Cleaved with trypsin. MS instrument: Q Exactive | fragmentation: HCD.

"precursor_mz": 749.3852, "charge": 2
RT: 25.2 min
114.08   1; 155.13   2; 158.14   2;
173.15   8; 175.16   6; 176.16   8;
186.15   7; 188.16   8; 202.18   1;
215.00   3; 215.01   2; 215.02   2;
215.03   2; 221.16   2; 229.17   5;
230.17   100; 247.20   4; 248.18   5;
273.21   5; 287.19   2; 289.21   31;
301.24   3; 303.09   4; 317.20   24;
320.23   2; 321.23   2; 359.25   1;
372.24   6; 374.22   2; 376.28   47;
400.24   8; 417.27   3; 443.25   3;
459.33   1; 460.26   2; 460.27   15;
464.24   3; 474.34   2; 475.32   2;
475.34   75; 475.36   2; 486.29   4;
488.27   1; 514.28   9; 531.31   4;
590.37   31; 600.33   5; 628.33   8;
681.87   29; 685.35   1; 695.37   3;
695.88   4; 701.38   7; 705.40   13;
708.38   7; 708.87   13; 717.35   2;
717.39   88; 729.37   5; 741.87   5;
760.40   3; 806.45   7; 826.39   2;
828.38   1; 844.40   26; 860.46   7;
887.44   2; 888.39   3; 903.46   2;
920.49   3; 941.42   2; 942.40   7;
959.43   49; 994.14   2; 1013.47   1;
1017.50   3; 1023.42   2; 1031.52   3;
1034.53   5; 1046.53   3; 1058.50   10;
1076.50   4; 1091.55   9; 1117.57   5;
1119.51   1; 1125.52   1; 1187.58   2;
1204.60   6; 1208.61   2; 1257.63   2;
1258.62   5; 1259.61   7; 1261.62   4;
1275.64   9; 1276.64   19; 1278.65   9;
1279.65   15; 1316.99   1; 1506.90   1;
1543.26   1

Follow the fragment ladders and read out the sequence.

Neutral mass 1496.756 Da (precursor m/z 749.3852, 2+).

The y series is read from the C-terminus and starts from water plus a proton (19.018):
y1 376.28: +357.26 = K(+229.16)
y2 475.34: +99.06 = V
y3 590.37: +115.03 = D
y4 705.40: +115.03 = D
y5 806.45: +101.05 = T
y6 920.49: +114.04 = N
y7 1034.53: +114.04 = N
Difference between MH+ and the last y ion: 463.23 = maybe M(+15.99) + S, after taking off the terminal +229.16; order not shown

Starting from a proton (1.007), the b series reads from the N-terminus:
b1 317.20: +316.19 = S with the terminal +229.16
b2 464.24: +147.04 = M(+15.99)
b(n) 1023.42: +559.18 = a gap of unknown composition
From the last b ion to the whole peptide (MH+, less water): 456.33 = maybe K(+229.16) + V; order not shown

The peptide comes out as [+229.1629]-SM[+15.9949]NNTDDVK[+229.1629], calculated mass 1496.755 Da.

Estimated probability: 99%
Fragment assignments:
376.28  y1
475.34  y2
590.37  y3
705.40  y4
806.45  y5
920.49  y6
1034.53  y7
317.20  b1
464.24  b2
1023.42  b7
359.25  y1-NH3
903.46  y6-NH3
1017.50  y7-NH3
1117.57  y8-CH4SO
400.24  b2-CH4SO
514.28  b3-CH4SO
628.33  b4-CH4SO
729.37  b5-CH4SO
844.40  b6-CH4SO
959.43  b7-CH4SO
1058.50  b8-CH4SO
289.21  a1
717.39  precursor-CH4SO++
230.17  intact tag